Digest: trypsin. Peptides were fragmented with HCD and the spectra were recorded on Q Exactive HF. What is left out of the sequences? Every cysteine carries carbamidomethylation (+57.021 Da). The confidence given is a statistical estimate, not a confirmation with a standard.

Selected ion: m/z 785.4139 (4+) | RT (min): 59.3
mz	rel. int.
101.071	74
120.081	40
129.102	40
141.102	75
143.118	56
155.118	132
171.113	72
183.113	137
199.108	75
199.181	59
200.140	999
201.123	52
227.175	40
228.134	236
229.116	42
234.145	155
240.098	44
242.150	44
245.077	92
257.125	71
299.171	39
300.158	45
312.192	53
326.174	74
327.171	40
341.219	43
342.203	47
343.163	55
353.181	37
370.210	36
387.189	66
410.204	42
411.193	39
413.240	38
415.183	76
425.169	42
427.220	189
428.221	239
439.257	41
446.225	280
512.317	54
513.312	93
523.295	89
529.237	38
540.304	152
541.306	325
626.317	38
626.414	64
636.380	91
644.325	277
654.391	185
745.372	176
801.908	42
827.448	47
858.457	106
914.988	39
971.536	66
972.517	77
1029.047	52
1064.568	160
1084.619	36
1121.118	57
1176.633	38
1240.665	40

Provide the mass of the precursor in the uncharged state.
Using (m/z − 1.00728) × 4, the mass is 3137.626 Da.

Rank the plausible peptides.
NIDEGIQQIAIDLIHDHEILLTPTPDSK (confidence 99%)

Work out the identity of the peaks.
imm Q at 101.07; y_1-H2O at 129.10; GI-CO internal at 143.12; GI internal at 171.11; TP internal at 199.11; LI-CO internal at 199.18; a_2 at 200.14; ID-CO internal at 201.12; LI internal at 227.18; b_2 at 228.13; ID internal at 229.12; y_2 at 234.15; IQ internal at 242.15; DE internal at 245.08; QQ internal at 257.13; GIQ internal at 299.17; EGI internal at 300.16; LTP internal at 312.19; IDL internal at 342.20; b_3 at 343.16; IQQ internal at 370.21; IAID internal at 413.24; IDEG internal at 415.18; y_4-H2O at 428.22; y_4 at 446.23; y_6-H2O at 626.32; y_6 at 644.33; y_7 at 745.37; y_14++ at 801.91; y_8 at 858.46; y_16++ at 914.99; y_9 at 971.54; y_17++ at 972.52; y_18++ at 1029.05; y_19++ at 1064.57; y_10 at 1084.62; y_20++ at 1121.12; y_21-NH3++ at 1176.63; y_22-NH3++ at 1240.67